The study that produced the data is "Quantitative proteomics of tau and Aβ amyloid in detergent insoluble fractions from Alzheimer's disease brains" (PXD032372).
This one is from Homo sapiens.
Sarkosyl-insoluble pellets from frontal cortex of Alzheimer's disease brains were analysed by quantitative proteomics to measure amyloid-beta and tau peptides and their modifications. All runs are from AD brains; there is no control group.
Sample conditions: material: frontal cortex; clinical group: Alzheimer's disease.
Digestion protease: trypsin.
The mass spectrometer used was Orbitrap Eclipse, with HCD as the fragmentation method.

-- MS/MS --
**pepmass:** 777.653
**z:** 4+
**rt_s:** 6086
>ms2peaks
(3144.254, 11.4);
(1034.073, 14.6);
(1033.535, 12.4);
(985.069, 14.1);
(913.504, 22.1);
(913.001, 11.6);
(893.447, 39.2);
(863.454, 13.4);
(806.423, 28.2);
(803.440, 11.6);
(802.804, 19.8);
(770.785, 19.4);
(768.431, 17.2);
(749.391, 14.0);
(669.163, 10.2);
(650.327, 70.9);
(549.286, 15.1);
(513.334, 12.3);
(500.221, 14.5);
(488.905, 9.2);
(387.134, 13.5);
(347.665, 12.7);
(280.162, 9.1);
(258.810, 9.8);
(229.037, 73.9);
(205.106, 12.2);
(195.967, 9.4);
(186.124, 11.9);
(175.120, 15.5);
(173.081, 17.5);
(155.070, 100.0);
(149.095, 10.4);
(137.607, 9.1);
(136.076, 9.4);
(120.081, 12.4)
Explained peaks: imm(Y) 136.076; y1 175.120; b4 513.334; y4 549.286; y5 650.327; y6 749.391; y7 806.423; b15(2+) 863.454; y8 893.447; b16(2+) 913.001; b16(2+) isotope 913.504; b19-H2O(2+) 1033.535
Assignment: (cam)-TLKLTTPTYGDLNHLVSATMSGVTTC(cam)LR, speculative, 25%; alternatively TLK(cam)LTTPTYGDLNHLVSATMSGVTTC(cam)LR, speculative, 10%; alternatively none of these, fair, 65%
The peaks do not settle the modification site.